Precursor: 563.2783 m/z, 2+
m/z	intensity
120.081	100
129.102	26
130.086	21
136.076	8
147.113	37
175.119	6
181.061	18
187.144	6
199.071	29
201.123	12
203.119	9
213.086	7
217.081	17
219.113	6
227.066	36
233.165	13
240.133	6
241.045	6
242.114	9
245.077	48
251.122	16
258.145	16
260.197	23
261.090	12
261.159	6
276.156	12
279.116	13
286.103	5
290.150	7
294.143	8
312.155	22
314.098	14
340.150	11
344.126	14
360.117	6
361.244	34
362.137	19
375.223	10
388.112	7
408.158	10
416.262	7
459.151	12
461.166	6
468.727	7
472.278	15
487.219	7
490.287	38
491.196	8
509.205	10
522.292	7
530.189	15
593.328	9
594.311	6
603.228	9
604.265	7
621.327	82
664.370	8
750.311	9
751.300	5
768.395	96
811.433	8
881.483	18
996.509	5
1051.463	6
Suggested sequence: EDIFMETLK, probability 0.99
Modifications: none; Chemical formula: C50H80N10O17S; Monoisotopic mass: 1124.5424 Da; Precursor error: -0.3 ppm; Matched intensity: 67%; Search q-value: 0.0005; Source protein: Zinc-alpha-2-glycoprotein (AZGP1, P25311); Precursor neutral mass: 1124.542 Da
Peak identities: 120.081 is immonium F, 129.102 is y1-H2O+, 130.086 is y1-NH3+, 147.113 is y1+, 217.081 is a2+, 227.066 is b2-H2O+, 233.165 is internal IF-CO, 245.077 is b2+, 251.122 is internal FM-CO, 260.197 is y2+, 261.090 is internal ME, 261.159 is internal IF, 279.116 is internal FM, 340.150 is b3-H2O+, 344.126 is internal MET-H2O, 361.244 is y3+, 362.137 is internal MET, 408.158 is internal FME, 472.278 is y4-H2O+, 487.219 is b4-H2O+, 490.287 is y4+, 509.205 is internal FMET, 621.327 is y5+, 768.395 is y6+, 881.483 is y7+, 996.509 is y8+

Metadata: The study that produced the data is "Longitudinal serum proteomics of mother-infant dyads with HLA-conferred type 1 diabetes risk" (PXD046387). Sample from Homo sapiens. The sample: material: cord blood serum; clinical group: HLA-conferred type 1 diabetes risk; time: birth. The proteins underwent trypsin digestion. Precursors were fragmented using HCD; instrument: Q Exactive HF.